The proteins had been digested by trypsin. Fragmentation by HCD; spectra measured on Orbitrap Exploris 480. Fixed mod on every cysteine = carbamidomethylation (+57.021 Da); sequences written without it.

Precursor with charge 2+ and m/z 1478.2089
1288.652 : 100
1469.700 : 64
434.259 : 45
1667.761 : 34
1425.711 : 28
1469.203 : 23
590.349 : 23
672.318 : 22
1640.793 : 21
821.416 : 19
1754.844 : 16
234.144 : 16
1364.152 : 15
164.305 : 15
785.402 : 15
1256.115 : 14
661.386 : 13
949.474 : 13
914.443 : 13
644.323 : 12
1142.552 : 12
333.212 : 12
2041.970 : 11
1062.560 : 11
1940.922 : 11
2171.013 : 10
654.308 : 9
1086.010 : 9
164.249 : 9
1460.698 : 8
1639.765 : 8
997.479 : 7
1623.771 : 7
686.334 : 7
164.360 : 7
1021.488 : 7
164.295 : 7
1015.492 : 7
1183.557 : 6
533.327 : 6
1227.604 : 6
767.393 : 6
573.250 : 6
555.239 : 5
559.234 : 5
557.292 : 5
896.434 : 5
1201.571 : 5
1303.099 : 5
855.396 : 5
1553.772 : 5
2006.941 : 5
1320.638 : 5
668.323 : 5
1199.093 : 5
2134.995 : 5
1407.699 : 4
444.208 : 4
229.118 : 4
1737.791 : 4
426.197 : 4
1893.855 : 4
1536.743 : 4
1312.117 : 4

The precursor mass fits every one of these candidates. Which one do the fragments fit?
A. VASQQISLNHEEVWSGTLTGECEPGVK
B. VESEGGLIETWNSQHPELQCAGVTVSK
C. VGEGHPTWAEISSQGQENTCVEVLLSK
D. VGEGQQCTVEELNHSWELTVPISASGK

B. Per candidate, the matched b and y ions number 0 for A, 36 for B, 1 for C and 0 for D.

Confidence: 99%
Ion assignments:
229.118: b2+
234.144: y2+
333.212: y3+
434.259: y4+
533.327: y5+
559.234: b6+
590.349: y6+
644.323: a7+
654.308: b7-H2O+
661.386: y7+
672.318: b7+
767.393: b8-H2O+
785.402: b8+
821.416: y8+
896.434: b9-H2O+
914.443: b9+
949.474: y9+
997.479: b10-H2O+
1015.492: b10+
1021.488: y18++
1062.560: y10+
1086.010: y19++
1142.552: y20++
1199.093: y21++
1201.571: b11+
1227.604: y22++
1256.115: y23++
1288.652: y12+
1303.099: b24-H2O++
1320.638: y24++
1364.152: y25++
1407.699: y13-H2O+
1425.711: y13+
1469.203: p-H2O++
1469.700: p-NH3++
1536.743: y14-NH3+
1553.772: y14+
1623.771: y15-NH3+
1639.765: a15+
1640.793: y15+
1667.761: b15+
1754.844: y16+
1893.855: b17+
1940.922: y17+
2006.941: b18+
2041.970: y18+
2134.995: b19+
2171.013: y19+